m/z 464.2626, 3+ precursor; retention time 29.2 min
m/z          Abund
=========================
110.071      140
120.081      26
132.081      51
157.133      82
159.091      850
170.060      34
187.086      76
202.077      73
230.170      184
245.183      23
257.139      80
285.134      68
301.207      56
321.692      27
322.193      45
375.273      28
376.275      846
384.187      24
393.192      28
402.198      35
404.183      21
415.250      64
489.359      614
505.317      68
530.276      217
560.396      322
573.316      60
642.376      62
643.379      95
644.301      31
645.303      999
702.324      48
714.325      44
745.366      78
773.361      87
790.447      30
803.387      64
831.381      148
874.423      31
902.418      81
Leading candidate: [TMT6plex]-ANDDWAIK[TMT6plex]
Chance of being right: 99%
PTMs: a TMT 6/10/11-plex tag on the N-terminus and a TMT 6/10/11-plex tag on K8
Molecular formula: C57[13C]8H101N13[15N]2O18
Bonds covered: 7 of 7
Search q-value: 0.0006
Precursor neutral mass: 1389.766 Da
Peak annotations: 159.09 Imm-W, 230.17 cleaved tag, 245.18 y2++, 301.21 b1, 376.28 y1, 415.25 b2, 489.36 y2, 530.28 b3, 560.40 y3, 645.30 b4, 803.39 a5, 831.38 b5, 874.42 a6, 902.42 b6

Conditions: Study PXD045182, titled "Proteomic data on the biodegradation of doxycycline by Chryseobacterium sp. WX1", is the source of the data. Species sampled: Chryseobacterium sp. P567. The sample: strain: WX1; material: cells; time: 24 h; medium: doxycycline degradation medium. Protein cleavage by trypsin. MS2 spectra: HCD, acquired on Orbitrap Exploris 480.